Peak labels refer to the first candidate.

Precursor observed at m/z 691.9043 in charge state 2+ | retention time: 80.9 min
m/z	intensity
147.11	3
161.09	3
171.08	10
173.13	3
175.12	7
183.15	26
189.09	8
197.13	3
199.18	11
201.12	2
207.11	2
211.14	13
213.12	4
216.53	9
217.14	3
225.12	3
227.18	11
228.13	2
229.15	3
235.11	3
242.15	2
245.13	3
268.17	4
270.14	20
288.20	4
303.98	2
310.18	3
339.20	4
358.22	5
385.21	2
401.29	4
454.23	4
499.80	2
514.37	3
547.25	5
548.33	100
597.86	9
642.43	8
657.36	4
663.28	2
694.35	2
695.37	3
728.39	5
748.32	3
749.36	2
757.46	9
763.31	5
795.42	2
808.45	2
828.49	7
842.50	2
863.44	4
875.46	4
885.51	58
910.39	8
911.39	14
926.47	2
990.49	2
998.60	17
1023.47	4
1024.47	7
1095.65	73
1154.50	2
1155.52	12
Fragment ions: y10++ = 548.33; y10 = 1095.65; y8 = 885.51; int PL-CO = 183.15; b3-H2O = 270.14; y9 = 998.60; int PL = 211.14; int IL-CO = 199.18; int IL = 227.18; b2-H2O = 171.08; y11++ = 597.86; y6 = 757.46; y5 = 642.43; b2 = 189.09; y7 = 828.49; y1 = 175.12; int PLG = 268.17; int PLGAD = 454.23; y2 = 288.20; y3 = 401.29; int PLGA = 339.20; y4 = 514.37; a2 = 161.09; int VP = 197.13; int TV-CO = 173.13; y9++ = 499.80; int QI = 242.15; b4 = 385.21; int TV = 201.12
Candidate sequences:
1. STVPLGADQILLR | 0.99
PTMs: none
Calculated mass: 1381.7929 Da
Error: +0.8 ppm
Backbone bonds with an ion: 11 of 12
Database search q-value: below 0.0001
Source protein: Probable phospholipid-transporting ATPase IA (ATP8A1, Q29449)
Protein positions: 241-253
Precursor neutral mass: 1381.794 Da

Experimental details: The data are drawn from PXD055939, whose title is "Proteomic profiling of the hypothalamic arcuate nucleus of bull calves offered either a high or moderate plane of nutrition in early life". Taxon: Bos taurus. Experimental condition: material: hypothalamic arcuate nucleus. Digestion of the proteins employed trypsin. The instrument was Q Exactive HF, and the fragmentation method was HCD.